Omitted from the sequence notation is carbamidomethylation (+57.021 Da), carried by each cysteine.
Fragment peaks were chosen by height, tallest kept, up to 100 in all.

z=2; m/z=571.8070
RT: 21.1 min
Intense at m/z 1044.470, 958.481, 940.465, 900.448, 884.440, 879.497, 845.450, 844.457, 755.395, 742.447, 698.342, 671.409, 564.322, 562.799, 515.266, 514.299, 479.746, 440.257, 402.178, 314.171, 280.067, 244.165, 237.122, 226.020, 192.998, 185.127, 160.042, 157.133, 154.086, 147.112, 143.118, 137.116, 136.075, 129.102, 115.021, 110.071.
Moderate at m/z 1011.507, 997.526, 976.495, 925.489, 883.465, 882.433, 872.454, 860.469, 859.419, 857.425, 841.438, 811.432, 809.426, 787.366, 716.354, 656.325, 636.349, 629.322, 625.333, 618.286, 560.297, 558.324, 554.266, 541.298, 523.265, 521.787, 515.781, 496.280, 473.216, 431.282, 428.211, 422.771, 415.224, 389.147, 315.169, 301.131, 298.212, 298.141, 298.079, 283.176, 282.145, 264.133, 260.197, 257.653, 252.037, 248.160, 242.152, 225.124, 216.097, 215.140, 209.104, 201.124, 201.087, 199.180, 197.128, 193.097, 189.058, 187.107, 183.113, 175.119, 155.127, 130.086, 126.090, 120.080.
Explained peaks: y3 514.30, y4²⁺ 315.17, y5 716.35, y6²⁺ 415.22, y8²⁺ 515.27, b2 185.13, b3 314.17, b6 629.32, b8 958.48, b8²⁺ 479.75, y5-H2O 698.34, y6-H2O 811.43, y8-H2O 1011.51, b5-H2O 496.28, b8-H2O 940.47, a2 157.13, p-H2O²⁺ 562.80, Y immonium 136.08
Interpretation: LAELSDYR[Label:13C(6)15N(4)]R[Label:13C(6)15N(4)]
ID confidence: 99%
Modified residues: a heavy SILAC label on R8 and a heavy SILAC label on R9; Intensity explained: 23%; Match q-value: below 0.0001; Source protein: RNA-binding protein 14 (RBM14, Q96PK6); Location: 608-616; Taxon: Homo sapiens; Residues the ladder does not order: Y7-R8

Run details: Organism(s): Homo sapiens. The digest was prepared with trypsin. The mass spectrometer used was Orbitrap Fusion Lumos, with HCD as the fragmentation method.